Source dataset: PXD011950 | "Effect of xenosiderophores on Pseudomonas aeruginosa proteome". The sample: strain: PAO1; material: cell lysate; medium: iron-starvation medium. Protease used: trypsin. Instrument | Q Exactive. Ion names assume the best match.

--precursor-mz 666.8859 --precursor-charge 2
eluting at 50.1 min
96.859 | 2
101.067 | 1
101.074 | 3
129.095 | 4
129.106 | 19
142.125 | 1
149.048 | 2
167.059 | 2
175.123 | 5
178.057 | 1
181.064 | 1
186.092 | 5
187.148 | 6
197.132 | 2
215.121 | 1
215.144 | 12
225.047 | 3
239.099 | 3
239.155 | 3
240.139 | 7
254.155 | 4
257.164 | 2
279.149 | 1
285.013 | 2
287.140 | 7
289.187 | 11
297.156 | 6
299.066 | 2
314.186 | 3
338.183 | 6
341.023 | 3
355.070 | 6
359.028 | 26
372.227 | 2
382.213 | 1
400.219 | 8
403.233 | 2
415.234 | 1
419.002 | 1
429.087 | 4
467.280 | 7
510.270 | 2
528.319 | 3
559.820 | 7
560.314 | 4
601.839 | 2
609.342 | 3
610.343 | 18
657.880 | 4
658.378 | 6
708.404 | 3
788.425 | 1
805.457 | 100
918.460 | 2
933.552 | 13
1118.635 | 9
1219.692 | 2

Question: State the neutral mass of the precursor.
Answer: Taking the proton mass 1.00728 off the m/z and then multiplying by 2 gives 1331.757 Da.

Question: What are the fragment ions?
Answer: y4 (510.27), y5 (609.34), y6 (708.40), y7 (805.46), y7²⁺ (403.23), y8 (933.55), y8²⁺ (467.28), y10 (1118.64), y10²⁺ (559.82), y11 (1219.69), y11²⁺ (610.34), b4 (400.22), b5 (528.32), y7-NH3 (788.43), b2-H2O (197.13), b4-H2O (382.21), a4 (372.23), prec-H2O²⁺ (657.88), prec-NH3²⁺ (658.38), int. TGQK (415.23)

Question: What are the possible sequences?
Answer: ITGQKPVVTYAR
Confidence in the match: 0.99
Other possibilities: n/a

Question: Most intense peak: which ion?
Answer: m/z 805.457 is assigned as y7, that is, the last 7 residues (PVVTYAR), charge 1+.

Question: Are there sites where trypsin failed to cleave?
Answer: No missed cleavages.